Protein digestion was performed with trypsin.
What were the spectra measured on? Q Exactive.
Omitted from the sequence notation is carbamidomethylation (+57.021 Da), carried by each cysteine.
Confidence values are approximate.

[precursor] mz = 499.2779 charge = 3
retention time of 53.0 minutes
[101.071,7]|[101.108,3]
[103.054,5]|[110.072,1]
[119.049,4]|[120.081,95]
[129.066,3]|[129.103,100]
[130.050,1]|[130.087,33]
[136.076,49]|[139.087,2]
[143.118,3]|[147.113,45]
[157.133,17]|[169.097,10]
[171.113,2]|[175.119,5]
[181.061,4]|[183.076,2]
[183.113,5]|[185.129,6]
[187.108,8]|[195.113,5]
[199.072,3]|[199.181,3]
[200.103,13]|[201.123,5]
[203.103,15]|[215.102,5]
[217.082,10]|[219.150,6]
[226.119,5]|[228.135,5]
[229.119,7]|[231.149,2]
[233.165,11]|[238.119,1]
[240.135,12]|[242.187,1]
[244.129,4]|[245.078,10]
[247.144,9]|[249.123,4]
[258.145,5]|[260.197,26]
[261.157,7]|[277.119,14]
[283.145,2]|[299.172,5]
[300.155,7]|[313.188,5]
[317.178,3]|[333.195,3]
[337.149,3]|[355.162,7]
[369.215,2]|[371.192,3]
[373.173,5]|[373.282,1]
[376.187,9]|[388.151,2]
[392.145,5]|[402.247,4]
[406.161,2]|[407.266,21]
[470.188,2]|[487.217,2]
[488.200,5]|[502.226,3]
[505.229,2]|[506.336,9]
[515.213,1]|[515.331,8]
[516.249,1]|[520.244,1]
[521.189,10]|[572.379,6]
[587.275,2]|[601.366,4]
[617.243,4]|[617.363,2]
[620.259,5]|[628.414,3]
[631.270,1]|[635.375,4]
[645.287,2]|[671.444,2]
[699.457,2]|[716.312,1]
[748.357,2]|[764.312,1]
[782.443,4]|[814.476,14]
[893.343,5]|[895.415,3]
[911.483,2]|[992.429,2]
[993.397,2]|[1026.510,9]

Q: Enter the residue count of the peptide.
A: Its length is 12 residues.

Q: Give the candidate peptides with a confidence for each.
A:
* KEFEQYVAQIIK: almost certain

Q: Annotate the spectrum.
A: 101.071 (immonium Q); 101.108 (a1); 120.081 (immonium F); 129.103 (y1-H2O); 130.087 (y1-NH3); 136.076 (immonium Y); 147.113 (y1); 240.135 (b2-H2O); 242.187 (y2-H2O); 258.145 (b2); 260.197 (y2); 299.172 (int. VAQ); 313.188 (int. AQI); 373.282 (y3); 388.151 (int. EFE-H2O); 406.161 (int. EFE); 516.249 (b4-H2O); 520.244 (int. EQYV); 572.379 (y5); 645.287 (b5-NH3); 671.444 (y6)
Probably co-isolated: AIDALLAVGR [z=2] - 175.119 (y1); 185.129 (b2); 300.155 (b3); 371.192 (b4); 402.247 (y4); 515.331 (y5); 628.414 (y6); 699.457 (y7); 814.476 (y8)